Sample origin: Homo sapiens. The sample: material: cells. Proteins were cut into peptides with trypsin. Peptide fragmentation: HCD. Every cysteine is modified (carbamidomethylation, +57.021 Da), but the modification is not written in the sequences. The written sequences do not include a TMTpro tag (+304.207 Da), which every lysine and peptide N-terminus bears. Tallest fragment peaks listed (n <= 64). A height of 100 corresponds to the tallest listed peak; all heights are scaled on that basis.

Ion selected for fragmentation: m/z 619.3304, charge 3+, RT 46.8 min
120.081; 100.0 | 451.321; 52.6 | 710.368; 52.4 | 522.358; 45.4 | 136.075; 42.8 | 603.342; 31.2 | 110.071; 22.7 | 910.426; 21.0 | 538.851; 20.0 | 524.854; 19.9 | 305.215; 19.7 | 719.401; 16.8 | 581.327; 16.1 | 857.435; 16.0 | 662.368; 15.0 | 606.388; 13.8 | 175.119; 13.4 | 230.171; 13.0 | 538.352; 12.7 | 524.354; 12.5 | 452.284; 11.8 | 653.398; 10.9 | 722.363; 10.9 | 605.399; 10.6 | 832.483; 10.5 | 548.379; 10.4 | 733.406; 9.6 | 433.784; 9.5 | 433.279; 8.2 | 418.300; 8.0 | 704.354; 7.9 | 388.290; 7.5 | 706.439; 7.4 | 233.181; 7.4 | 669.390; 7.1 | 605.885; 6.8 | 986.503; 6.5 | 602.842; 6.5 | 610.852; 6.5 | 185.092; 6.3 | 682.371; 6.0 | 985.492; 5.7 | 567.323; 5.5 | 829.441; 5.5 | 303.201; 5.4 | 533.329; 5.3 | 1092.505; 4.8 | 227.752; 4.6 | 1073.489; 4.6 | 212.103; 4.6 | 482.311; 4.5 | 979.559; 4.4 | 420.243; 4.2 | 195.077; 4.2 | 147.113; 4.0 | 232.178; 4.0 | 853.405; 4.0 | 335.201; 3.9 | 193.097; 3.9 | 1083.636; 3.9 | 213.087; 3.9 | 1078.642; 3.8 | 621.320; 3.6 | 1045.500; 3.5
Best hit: FEEFQTTM[Oxidation]AK [almost certain]
Chemical formula: C71[13C]14H132N14[15N]4O25S | Precursor mass error: +0.6 ppm | Bond coverage: 8 of 9 | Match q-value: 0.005 | Order not shown by the fragments: none
Assignments: F immonium (120.08); y1 (451.32); b3 (710.37); y2 (522.36); tag ion (305.22); b2 (581.33); b4 (857.44); b1 (452.28); y3-CH4SO (605.40); y4-CH4SO (706.44); y3 (669.39); b5 iso1 (986.50); a3 (682.37); b5 (985.49); a4 (829.44); y3-CH4SO^2 (303.20); y3^2 (335.20)
Likely also present: DNSTMGYMMAK/3 at m/z 619.64, with b3 (621.32); y3 (653.40); b4 (722.36); b5 (853.41); b6 (910.43); b7 (1073.49)